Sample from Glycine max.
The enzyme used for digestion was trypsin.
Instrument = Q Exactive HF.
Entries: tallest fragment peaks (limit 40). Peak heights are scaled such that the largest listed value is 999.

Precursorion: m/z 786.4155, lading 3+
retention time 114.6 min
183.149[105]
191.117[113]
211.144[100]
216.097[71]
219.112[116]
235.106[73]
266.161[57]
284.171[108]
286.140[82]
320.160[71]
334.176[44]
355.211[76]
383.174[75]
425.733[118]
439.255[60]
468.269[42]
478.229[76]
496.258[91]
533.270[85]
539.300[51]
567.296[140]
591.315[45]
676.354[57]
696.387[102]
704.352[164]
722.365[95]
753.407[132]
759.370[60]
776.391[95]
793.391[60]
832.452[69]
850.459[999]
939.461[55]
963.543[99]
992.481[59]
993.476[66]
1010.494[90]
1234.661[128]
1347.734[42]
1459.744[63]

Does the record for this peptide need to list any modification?
No, nothing to report.

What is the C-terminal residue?
Lysine [K].

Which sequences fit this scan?
  FATNVSGVYAIGDVIPGPMLAHK	99%

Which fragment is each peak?
850.459 y8 | 567.296 internal PGPMLA | 753.407 y7 | 1234.661 y12 | 425.733 y8^2 | 219.112 b2 | 191.117 a2 | 284.171 y2 | 183.149 internal IP-CO | 696.387 y6 | 211.144 internal IP | 963.543 y9 | 776.391 b8 | 496.258 internal PGPML | 1010.494 b10 | 533.270 b5 | 286.140 internal IGD | 355.211 y3 | 383.174 internal PGPM | 235.106 internal YA | 320.160 b3 | 216.097 internal TN | 832.452 y16-NH3^2 | 993.476 b10-H2O iso1 | 759.370 b8-NH3 | 992.481 b10-H2O | 266.161 y2-H2O | 939.461 b9 | 334.176 internal VYA | 1347.734 y13

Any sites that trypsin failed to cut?
No missed sites.

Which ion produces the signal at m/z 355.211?
The peak at m/z 355.211 comes from y3, that is, the last 3 residues (AHK), charge 1+.

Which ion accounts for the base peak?
m/z: 850.459 | Ion: y8 | Description: the last 8 residues (PGPMLAHK), charge 1+

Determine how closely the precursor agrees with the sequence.
Computed m/z 786.4156, giving -0.1 ppm error.